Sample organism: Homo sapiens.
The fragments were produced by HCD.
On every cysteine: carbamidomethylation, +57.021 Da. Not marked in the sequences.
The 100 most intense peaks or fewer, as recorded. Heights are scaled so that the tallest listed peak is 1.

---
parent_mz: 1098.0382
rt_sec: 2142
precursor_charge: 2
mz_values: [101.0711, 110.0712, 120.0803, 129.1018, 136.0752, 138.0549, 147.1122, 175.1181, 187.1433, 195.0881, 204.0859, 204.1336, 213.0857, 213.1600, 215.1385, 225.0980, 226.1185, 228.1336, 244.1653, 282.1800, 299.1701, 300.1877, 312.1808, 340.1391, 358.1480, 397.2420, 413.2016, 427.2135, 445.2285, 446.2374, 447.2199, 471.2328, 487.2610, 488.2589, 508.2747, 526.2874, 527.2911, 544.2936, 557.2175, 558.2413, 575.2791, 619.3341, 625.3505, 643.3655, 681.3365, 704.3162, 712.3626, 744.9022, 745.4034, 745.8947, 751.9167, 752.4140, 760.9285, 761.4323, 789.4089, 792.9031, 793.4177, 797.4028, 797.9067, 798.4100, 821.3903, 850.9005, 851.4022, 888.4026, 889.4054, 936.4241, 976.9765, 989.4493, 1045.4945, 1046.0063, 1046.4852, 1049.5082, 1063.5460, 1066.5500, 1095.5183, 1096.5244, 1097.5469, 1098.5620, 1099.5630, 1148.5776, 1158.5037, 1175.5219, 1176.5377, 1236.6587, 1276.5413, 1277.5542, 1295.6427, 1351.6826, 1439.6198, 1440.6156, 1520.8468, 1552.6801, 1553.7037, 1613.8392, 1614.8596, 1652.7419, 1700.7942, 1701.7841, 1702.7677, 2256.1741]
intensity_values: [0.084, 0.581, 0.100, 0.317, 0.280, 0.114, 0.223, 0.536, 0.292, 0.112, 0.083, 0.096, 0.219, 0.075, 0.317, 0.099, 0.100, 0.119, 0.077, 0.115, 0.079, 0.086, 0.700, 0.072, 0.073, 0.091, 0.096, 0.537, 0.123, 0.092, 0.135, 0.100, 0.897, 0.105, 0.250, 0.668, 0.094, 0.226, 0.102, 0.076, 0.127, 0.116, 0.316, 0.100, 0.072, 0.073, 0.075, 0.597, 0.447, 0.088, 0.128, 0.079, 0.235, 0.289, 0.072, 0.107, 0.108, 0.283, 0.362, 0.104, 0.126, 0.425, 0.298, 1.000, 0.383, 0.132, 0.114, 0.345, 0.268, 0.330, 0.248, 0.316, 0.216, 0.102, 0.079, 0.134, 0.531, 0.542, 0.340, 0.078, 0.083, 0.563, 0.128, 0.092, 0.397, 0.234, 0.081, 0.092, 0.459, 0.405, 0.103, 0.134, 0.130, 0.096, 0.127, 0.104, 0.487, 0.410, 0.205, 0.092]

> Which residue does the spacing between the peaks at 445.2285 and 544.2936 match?
The step is 99.0651; valine (V) has residue mass 99.0684 and matches it.

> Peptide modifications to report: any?
No modification to report.

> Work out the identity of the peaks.
147.1122 y1, 204.1336 y2, 447.2199 y4, 575.2791 y5, 704.3162 y6, 888.4026 y8, 989.4493 y9, 1175.5219 y11, 1276.5413 y12, 1439.6198 y13, 215.1385 b2, 445.2285 b4, 544.2936 b5, 643.3655 b6, 129.1018 y1-H2O, 558.2413 y5-NH3, 1158.5037 y11-NH3, 427.2135 b4-H2O, 526.2874 b5-H2O, 625.3505 b6-H2O, 187.1433 a2, 557.2175 int PSEQD, 101.0711 Imm-Q, 136.0752 Imm-Y, 527.2911 b5-H2O 13C, 889.4054 y8 13C, 1277.5542 y12 13C, 1440.6156 y13 13C

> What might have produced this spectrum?
#1 TIETVVLYTGETPSEQDQGK, probability 99%

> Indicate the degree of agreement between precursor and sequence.
The error is -1.0 ppm, given a calculated m/z of 1098.0393.

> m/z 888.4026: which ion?
m/z: 888.4026 | Ion: y8 | Description: the last 8 residues (PSEQDQGK), charge 1+

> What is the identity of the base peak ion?
What appears at m/z 888.4026 is y8, namely the last 8 residues (PSEQDQGK), charge 1+.

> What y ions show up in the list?
y1, y2, y4, y5, y6, y8, y9, y11, y12 and y13.